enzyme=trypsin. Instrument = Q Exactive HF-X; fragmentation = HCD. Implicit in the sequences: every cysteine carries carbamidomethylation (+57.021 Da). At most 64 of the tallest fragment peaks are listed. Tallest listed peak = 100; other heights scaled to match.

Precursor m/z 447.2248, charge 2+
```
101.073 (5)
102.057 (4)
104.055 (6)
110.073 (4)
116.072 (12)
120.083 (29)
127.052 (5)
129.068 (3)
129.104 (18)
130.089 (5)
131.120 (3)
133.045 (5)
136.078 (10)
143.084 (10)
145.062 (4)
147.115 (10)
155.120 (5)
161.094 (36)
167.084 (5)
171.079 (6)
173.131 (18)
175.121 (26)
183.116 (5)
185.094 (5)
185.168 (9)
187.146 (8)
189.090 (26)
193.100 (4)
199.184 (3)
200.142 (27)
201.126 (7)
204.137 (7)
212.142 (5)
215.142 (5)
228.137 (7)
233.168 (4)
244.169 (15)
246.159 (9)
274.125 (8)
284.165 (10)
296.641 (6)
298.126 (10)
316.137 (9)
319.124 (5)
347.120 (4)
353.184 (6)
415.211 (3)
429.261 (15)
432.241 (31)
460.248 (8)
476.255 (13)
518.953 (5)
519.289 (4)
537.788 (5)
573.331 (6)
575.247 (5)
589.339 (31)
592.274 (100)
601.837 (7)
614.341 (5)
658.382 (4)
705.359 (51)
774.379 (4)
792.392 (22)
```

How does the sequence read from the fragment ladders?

Taking the precursor at m/z 447.2248 with its charge of 2+, we get a neutral mass of 892.435 Da.

y-ion series, C-terminus onward, starting at 19.018 (water plus a proton):
y1 175.121: +156.103 = R
y2 246.159: +71.038 = A
y3 432.241: +186.082 = W
y4 592.274: +160.033 = C(+57.02)
y5 705.359: +113.085 = L/I
y6 792.392: +87.033 = S
Last y ion to whole peptide (MH+): 101.05 = T

The peptide comes out as TSICWAR, calculated mass 892.423 Da. Telling L from I takes more than these masses.

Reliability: very high, 99%
Peak labels:
C(cam) immonium: 133.05
a2: 161.09
b2-H2O: 171.08
internal SI-CO: 173.13
y1: 175.12
internal SI-H2O: 183.12
b2: 189.09
internal SI: 201.13
y2: 246.16
internal IC: 274.13
b3-H2O: 284.17
y4²⁺: 296.64
internal CW-CO: 319.12
internal CW: 347.12
y5²⁺: 353.18
y3-NH3: 415.21
y3: 432.24
y4-NH3: 575.25
y4: 592.27
y5: 705.36
y6-H2O: 774.38
y6: 792.39